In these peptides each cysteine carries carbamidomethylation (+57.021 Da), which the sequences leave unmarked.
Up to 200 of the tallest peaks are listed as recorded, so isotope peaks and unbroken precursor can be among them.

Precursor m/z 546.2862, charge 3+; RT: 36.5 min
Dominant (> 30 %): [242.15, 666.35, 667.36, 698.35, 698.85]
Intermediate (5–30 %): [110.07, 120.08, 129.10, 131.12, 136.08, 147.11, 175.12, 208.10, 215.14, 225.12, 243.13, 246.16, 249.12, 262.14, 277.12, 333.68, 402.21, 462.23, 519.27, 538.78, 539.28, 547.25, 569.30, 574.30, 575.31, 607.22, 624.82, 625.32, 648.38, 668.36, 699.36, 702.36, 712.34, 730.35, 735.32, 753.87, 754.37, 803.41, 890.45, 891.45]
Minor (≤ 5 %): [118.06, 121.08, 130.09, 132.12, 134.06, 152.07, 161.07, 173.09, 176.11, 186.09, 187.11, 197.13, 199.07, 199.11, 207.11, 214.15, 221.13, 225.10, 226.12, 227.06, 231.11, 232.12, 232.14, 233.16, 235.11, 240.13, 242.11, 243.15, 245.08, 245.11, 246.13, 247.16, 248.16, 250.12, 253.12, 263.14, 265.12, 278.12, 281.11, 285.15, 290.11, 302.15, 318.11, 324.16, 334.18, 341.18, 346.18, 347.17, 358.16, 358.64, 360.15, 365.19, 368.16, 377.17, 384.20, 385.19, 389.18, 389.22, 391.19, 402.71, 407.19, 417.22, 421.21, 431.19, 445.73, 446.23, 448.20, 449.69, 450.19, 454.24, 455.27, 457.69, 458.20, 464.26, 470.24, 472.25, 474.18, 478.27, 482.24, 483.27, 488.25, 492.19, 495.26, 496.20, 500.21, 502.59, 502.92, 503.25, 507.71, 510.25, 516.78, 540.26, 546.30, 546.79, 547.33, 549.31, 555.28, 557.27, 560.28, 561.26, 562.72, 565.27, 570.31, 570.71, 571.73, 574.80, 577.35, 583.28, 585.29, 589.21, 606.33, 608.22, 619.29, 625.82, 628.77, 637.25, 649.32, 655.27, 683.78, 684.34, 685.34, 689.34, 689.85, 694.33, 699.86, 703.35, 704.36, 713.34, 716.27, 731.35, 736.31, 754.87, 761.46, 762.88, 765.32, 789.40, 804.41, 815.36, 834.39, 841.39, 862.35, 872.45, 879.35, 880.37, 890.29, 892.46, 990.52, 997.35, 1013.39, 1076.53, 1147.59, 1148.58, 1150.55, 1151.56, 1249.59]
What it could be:
- LQFTASVSHPPPEAR, 0.99
Monoisotopic mass: 1635.8369 Da | Explained intensity: 55% | Cleavages seen: 12 of 14 | Taxon: Homo sapiens | Precursor neutral mass: 1635.837 Da | Order not shown by the fragments: L1-Q2, P12-E13
What each peak is: y1 = 175.12 | y2 = 246.16 | y4 = 472.25 | y5 = 569.30 | y5++ = 285.15 | y6 = 666.35 | y6++ = 333.68 | y7 = 803.41 | y7++ = 402.21 | y8 = 890.45 | y8++ = 445.73 | y9++ = 495.26 | y10++ = 538.78 | y11 = 1147.59 | y11++ = 574.30 | y12++ = 624.82 | y13++ = 698.35 | b2 = 242.15 | b3 = 389.22 | y4-H2O = 454.24 | y13-H2O++ = 689.34 | y14-NH3++ = 753.87 | b2-NH3 = 225.12 | a2 = 214.15 | internal TA = 173.09 | internal SV = 187.11 | internal FT-CO = 221.13 | internal SH = 225.10 | internal FT-H2O = 231.11 | internal FT = 249.12 | internal FTAS = 407.19 | internal PPPE = 421.21 | imm(H) = 110.07 | imm(F) = 120.08 | imm(F) isotope = 121.08 | internal FT-H2O isotope = 232.12 | b2 isotope = 243.15 | y2 isotope = 247.16 | internal FT isotope = 250.12 | y6++ isotope = 334.18 | y7++ isotope = 402.71 | y10++ isotope = 539.28 | y5 isotope = 570.31 | y11++ isotope = 574.80 | y12++ isotope = 625.32 | y12++ 2nd isotope = 625.82 | y6 isotope = 667.36 | y6 2nd isotope = 668.36 | y13-H2O++ isotope = 689.85 | y13++ isotope = 698.85 | y13++ 2nd isotope = 699.36 | y13++ 3rd isotope = 699.86 | y14-NH3++ isotope = 754.37 | y14-NH3++ 2nd isotope = 754.87 | y7 isotope = 804.41 | y8 isotope = 891.45 | y8 2nd isotope = 892.46 | y11 isotope = 1148.58

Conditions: The sample analysed here came from Homo sapiens. The peptides result from digestion with trypsin. The spectra were recorded with HCD fragmentation.